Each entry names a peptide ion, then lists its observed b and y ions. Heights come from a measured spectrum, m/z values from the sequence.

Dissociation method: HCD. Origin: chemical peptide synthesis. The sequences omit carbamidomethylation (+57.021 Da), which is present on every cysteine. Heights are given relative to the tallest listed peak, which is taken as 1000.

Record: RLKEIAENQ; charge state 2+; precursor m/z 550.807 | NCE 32
```text
{147.08, 550} y1
{261.12, 410} y2
{270.19, 140} b2
{398.29, 70} b3
{420.75, 220} b7^2+
{477.77, 330} b8^2+
{527.33, 360} b4
{640.41, 330} b5
{711.45, 490} b6
{840.49, 1000} b7
{954.54, 640} b8
```

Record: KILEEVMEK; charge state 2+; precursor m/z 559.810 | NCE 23
```text
{147.11, 140} y1
{242.19, 180} b2
{276.16, 70} y2
{355.27, 60} b3
{407.20, 60} y3
{484.31, 50} b4
{495.76, 20} y8^2+
{506.26, 90} y4
{613.36, 50} b5
{635.31, 110} y5
{712.42, 70} b6
{764.35, 180} y6
{843.46, 80} b7
{877.43, 1000} y7
{972.51, 160} b8
{990.52, 690} y8
```

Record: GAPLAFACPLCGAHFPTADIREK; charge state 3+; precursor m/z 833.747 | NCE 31
```text
{147.11, 20} y1
{226.12, 380} b3
{339.20, 230} b4
{410.24, 350} b5
{432.26, 50} y3
{465.26, 50} y8^2+
{545.34, 990} y4
{557.31, 150} b6
{607.32, 40} y10^2+
{628.35, 120} b7
{671.35, 50} y12^2+
{731.40, 70} y6
{751.36, 110} y13^2+
{788.38, 40} b8
{807.91, 80} y14^2+
{856.43, 1000} y15^2+
{929.51, 960} y8
{936.45, 830} y16^2+
{971.97, 760} y17^2+
{1045.50, 980} y18^2+
{1076.57, 390} y9
{1081.02, 940} y19^2+
{1137.56, 220} y20^2+
{1158.54, 40} b11
{1186.09, 70} y21^2+
{1213.63, 200} y10
{1284.67, 50} y11
{1341.69, 160} y12
{1501.72, 60} y13
{1711.86, 90} y15
```

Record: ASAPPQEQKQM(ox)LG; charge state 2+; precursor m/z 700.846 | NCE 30
```text
{189.12, 10} y2
{230.11, 10} b3
{327.17, 20} b4
{336.16, 30} y3
{537.77, 60} y9^2+
{552.28, 20} b6
{586.29, 1000} y10^2+
{592.31, 30} y5
{606.79, 20} b11^2+
{621.81, 50} y11^2+
{720.37, 20} y6
{849.41, 30} y7
{1074.52, 110} y9
{1171.58, 50} y10
```

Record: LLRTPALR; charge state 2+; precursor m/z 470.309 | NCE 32
```text
{175.12, 1000} y1
{227.18, 150} b2
{288.20, 40} y2
{291.19, 20} b5^2+
{326.71, 60} b6^2+
{357.22, 100} y6^2+
{359.24, 20} y3
{383.28, 170} b3
{413.77, 100} y7^2+
{456.29, 370} y4
{484.32, 130} b4
{557.34, 490} y5
{652.41, 550} b6
{765.50, 500} b7
```

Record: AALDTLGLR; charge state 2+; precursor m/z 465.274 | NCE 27
```text
{143.08, 400} b2
{175.12, 50} y1
{256.17, 100} b3
{280.18, 20} y5^2+
{288.20, 30} y2
{345.22, 340} y3
{371.19, 60} b4
{394.24, 90} y7^2+
{429.76, 20} y8^2+
{458.31, 220} y4
{472.24, 40} b5
{559.36, 550} y5
{674.38, 1000} y6
{787.47, 630} y7
{858.50, 60} y8
```